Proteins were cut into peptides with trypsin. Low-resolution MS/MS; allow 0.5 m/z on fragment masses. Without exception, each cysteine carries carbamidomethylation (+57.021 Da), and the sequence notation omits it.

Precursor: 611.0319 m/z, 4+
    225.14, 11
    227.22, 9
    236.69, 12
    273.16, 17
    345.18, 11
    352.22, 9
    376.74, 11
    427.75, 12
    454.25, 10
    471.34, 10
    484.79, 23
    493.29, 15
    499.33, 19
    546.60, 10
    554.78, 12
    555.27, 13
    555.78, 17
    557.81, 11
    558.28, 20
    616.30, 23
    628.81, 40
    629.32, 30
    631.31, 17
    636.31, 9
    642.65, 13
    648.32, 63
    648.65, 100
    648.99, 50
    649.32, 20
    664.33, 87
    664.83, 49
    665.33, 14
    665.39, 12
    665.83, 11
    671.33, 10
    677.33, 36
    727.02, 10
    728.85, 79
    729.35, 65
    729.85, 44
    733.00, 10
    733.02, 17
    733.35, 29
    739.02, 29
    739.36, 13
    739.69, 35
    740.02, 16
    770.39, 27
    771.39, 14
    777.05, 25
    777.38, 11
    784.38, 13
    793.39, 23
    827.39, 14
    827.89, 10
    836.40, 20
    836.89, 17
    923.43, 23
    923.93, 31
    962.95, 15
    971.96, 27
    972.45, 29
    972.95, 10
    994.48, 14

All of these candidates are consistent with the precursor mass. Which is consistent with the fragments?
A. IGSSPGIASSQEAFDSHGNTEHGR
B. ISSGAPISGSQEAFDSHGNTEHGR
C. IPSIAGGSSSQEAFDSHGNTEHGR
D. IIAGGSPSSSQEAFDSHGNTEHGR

The answer is D.

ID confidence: almost certain
Annotation: 648.65 [y_18³⁺]; 664.33 [y_12²⁺]; 728.85 [y_13²⁺]; 628.81 [y_11²⁺]; 677.33 [y_19³⁺]; 770.39 [y_7 or b_9]; 971.96 [y_18²⁺]; 923.43 [y_17²⁺]; 836.40 [y_15²⁺ or b_17²⁺]; 499.33 [b_6]; 994.48 [y_9]; 557.81 [b_12²⁺]; 227.22 [b_2]; 352.22 [y_3-NH3]